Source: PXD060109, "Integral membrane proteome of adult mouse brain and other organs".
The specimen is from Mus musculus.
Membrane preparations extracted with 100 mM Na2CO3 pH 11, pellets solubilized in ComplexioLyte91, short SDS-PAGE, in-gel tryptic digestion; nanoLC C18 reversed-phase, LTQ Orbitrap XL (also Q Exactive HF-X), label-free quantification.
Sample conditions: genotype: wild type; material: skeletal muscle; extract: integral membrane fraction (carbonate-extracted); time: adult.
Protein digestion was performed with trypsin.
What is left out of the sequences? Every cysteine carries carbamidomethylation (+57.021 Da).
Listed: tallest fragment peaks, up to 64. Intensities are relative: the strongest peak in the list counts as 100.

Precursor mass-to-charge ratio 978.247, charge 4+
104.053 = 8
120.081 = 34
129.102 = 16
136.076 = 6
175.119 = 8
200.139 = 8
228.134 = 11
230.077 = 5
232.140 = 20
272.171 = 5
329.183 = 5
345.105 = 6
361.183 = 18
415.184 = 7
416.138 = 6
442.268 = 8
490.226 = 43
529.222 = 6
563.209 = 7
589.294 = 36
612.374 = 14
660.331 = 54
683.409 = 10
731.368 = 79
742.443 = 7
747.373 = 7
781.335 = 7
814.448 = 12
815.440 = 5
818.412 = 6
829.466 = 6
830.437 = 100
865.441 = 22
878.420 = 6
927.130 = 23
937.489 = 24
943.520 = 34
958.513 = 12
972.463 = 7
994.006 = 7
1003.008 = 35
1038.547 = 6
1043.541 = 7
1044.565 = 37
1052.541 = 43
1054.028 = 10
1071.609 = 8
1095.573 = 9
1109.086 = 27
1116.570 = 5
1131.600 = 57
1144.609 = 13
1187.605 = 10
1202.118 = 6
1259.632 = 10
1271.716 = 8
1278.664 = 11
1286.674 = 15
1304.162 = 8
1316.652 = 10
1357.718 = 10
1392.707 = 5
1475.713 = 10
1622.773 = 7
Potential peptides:
- KAEIGIAMGSGTAVAKTASEMVLADDNFSTIVAAVEEGR [very strong, 99%]
Elemental formula: C166H277N45O59S2
Calculated mass: 3908.9500 Da
Intensity explained: 83%
Backbone bonds with an ion: 29 of 38
Source protein: Sarcoplasmic/endoplasmic reticulum calcium ATPase 1 (Atp2a1, Q8R429)
Position in protein: 713-751
Species: Mus musculus
Explained peaks:
mz,ion
104.053,Imm-M
120.081,Imm-F
175.119,y1
200.139,b2
230.077,internal DN
232.140,y2
329.183,b3
345.105,internal DDN
361.183,y3
415.184,internal LADD
416.138,internal ADDN
442.268,b4
490.226,y4
589.294,y5
612.374,b6
660.331,y6
683.409,b7
731.368,y7
814.448,b8
830.437,y8
927.130,b28+++
937.489,b20++
943.520,y9
994.006,b21-H2O++
1003.008,b21++
1043.541,b22-H2O++
1044.565,y10
1052.541,b22++
1109.086,b23++
1116.570,b12
1131.600,y11
1144.609,b24++
1187.605,b13
1202.118,b25++
1259.632,b26++
1278.664,y12
1286.674,b14
1316.652,b27++
1357.718,b15
1392.707,y13
1475.713,b30-NH3++
1622.773,y15